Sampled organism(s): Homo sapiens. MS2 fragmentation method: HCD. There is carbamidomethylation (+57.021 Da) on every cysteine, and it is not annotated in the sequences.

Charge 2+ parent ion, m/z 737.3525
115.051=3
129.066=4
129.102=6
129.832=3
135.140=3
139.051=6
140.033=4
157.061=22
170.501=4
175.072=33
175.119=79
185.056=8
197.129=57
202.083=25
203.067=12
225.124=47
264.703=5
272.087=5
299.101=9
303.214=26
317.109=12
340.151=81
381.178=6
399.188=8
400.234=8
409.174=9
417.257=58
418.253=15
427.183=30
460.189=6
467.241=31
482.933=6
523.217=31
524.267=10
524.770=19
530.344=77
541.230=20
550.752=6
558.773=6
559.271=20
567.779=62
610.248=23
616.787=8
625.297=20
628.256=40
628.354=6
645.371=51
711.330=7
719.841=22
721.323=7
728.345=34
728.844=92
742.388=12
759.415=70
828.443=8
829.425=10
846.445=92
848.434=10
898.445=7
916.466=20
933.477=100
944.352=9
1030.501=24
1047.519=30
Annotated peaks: y8 (933.477), p-NH3^2 (728.844), y7 (846.445), b3 (340.151), y1 (175.119), y4 (530.344), y6 (759.415), y10^2 (567.779), y3 (417.257), a2 (197.129), y5 (645.371), b2 (225.124), b6 (628.256), p-H2O^2 (728.345), SS internal (175.072), y8^2 (467.241), b5-H2O (523.217), b4 (427.183), y9 (1047.519), y2 (303.214), SN internal (202.083), y9-NH3 (1030.501), b6-H2O (610.248), SS-H2O internal (157.061), y10-NH3^2 (559.271), y11^2 (625.297), b5 (541.230), y6-NH3 (742.388), DSN internal (317.109), DS internal (203.067), y7-NH3 (829.425), y9^2 (524.267), b4-H2O (409.174), b9 (944.352), DSN-H2O internal (299.101), y11-NH3^2 (616.787), DS-H2O internal (185.056), y7-H2O (828.443), y3-NH3 (400.234), a4 (399.188), y10-H2O^2 (558.773)
Sequences that fit:
1. (pyro)-QLDSNSSNDINKR (prob. 99%)
PTMs: cyclisation to pyroglutamate on the N-terminus | Elemental formula: C58H96N20O25 | Theoretical neutral mass: 1472.6855 Da | Intensity explained: 89% | Bond coverage: 11 of 12 | Observed mass: 1472.690 Da